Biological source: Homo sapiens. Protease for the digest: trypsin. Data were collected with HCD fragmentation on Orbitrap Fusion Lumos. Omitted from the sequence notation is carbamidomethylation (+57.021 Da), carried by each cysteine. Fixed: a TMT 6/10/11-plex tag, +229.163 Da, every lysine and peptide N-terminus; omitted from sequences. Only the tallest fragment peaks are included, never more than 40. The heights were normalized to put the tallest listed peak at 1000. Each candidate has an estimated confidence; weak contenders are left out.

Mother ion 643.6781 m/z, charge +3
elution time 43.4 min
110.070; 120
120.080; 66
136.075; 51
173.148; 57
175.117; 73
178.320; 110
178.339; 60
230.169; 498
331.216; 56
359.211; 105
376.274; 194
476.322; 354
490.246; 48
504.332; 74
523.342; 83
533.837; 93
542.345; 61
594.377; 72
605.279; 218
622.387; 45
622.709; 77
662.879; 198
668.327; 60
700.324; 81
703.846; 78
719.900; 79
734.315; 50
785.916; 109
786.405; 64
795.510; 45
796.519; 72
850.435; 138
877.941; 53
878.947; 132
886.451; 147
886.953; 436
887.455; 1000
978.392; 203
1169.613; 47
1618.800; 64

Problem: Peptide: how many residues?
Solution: 10 residues in total.

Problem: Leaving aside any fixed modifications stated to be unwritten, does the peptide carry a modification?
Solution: No, nothing to report.

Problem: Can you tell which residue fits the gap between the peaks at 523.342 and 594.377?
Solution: The two peaks differ by 71.035; this matches alanine (A), residue mass 71.037.

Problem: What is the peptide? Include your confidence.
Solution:
1. EMDEEDKAFK (99%)

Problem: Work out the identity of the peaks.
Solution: {"immonium F": 120.080, "whole tag": 230.169, "a1": 331.216, "b1": 359.211, "y1": 376.274, "y4^2": 476.322, "b2": 490.246, "y2": 523.342, "y5^2": 533.837, "y3": 594.377, "b3": 605.279, "y7^2": 662.879, "b7^2": 668.327, "b8^2": 703.846, "b4": 734.315, "y9^2": 785.916, "b6": 978.392}

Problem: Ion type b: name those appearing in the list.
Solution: b1, b2, b3, b4, b6, b7 and b8.

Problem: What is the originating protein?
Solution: Translation machinery-associated protein 7 (TMA7, Q9Y2S6), residues 21 to 30.

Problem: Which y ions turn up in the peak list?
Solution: y1, y2, y3, y4, y5, y7 and y9.

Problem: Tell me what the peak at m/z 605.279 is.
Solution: m/z 605.279 corresponds to b3, i.e. the first 3 residues (EMD), charge 1+.